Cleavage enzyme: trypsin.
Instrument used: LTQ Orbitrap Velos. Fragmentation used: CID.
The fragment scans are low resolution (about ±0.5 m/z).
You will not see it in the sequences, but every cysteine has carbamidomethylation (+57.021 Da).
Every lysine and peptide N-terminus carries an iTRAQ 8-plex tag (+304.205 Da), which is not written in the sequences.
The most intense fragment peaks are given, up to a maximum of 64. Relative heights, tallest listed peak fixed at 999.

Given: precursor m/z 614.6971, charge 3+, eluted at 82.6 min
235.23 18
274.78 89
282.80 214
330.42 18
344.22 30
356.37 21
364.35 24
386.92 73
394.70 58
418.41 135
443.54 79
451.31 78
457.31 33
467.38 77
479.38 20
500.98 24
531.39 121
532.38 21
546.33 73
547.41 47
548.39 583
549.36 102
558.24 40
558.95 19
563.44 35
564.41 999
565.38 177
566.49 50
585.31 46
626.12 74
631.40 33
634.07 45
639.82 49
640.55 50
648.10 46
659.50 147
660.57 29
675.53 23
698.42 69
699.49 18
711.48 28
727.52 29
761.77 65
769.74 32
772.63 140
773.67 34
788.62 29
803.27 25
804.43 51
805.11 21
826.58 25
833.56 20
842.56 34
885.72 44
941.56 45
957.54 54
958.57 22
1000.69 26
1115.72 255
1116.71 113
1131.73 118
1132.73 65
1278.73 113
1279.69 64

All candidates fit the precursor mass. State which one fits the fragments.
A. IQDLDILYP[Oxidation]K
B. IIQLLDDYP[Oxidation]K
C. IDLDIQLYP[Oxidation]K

IIQLLDDYP[Oxidation]K (B). Series b and y, matched ions: 9 for A, 16 for B and 9 for C.

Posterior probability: 0.90
Ions assigned: 451.31 (y1); 564.41 (y2); 282.80 (y2 2+); 727.52 (y3); 364.35 (y3 2+); 842.56 (y4); 957.54 (y5); 479.38 (y5 2+); 418.41 (b1); 531.39 (b2); 659.50 (b3); 772.63 (b4); 885.72 (b5); 443.54 (b5 2+); 1000.69 (b6); 500.98 (b6 2+); 1115.72 (b7); 1278.73 (b8); 532.38 (b2 isotope); 565.38 (y2 isotope); 660.57 (b3 isotope); 773.67 (b4 isotope); 958.57 (y5 isotope); 1116.71 (b7 isotope); 1279.69 (b8 isotope)